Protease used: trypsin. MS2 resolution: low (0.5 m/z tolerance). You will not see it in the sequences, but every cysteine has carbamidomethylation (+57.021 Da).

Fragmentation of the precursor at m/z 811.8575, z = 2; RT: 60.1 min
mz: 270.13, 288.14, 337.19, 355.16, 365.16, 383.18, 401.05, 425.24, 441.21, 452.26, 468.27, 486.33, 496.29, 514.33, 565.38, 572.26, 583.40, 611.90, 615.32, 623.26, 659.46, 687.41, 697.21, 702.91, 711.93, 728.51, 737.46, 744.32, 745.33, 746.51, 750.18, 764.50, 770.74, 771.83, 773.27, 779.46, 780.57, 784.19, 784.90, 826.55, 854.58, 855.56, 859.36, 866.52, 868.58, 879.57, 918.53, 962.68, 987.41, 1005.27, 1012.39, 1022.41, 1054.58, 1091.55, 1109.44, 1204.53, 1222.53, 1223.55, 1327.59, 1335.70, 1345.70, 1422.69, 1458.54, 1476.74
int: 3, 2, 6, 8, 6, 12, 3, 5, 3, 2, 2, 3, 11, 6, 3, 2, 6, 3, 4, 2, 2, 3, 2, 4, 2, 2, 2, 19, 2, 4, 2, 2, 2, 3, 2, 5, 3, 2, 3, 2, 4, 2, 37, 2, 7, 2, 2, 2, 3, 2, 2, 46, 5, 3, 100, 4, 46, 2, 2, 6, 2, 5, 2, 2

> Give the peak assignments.
441.21 y3 +YMK | 572.26 y4 +M | 687.41 y5 +S(+27.99) | 744.32 y6 +G | 859.36 y7 +D | 1022.41 y8 +Y | 1109.44 y9 +S | 1222.53 y10 +L | 611.90 y10^2+ | 1335.70 y11 +I | 1422.69 y12 +S | 288.14 b3 +EAS | 514.33 b5 +IL | 879.57 b8 +SYD | 1091.55 y9-18 | 1204.53 y10-18 | 270.13 b3-18 | 383.18 b4-18 | 496.29 b5-18 | 583.40 b6-18 | 746.51 b7-18 | 918.53 b9-18 | 1327.59 b12-18 | 486.33 a5 | 745.33 y6 iso1 | 1223.55 y10 iso1

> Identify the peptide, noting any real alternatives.
EASILSYDGS(+27.99)MYMK
Posterior probability: 90%

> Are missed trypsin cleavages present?
Missed sites: 0.